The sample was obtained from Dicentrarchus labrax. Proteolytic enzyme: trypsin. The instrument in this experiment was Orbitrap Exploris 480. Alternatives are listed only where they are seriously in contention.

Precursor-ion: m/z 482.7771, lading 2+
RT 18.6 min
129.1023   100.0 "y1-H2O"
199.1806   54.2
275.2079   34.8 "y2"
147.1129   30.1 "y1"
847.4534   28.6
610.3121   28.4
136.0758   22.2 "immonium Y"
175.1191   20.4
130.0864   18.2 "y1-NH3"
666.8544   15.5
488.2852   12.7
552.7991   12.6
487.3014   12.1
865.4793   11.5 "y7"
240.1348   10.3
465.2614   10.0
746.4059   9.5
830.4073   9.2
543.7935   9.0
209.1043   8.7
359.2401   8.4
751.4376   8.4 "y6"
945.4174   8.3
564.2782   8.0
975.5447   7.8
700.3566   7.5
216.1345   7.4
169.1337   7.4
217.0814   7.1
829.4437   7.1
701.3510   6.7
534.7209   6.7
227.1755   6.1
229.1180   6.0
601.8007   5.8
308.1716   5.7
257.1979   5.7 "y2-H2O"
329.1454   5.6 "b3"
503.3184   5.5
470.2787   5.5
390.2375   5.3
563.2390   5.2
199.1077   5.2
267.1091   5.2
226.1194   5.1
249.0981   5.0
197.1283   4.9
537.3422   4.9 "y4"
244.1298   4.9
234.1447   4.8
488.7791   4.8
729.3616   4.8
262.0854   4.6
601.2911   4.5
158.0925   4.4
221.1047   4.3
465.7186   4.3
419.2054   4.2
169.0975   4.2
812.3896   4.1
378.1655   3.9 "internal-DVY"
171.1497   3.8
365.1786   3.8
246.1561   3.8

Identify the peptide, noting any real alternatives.
VNDVYVKK
Posterior probability: 0.99
Other candidates: none in contention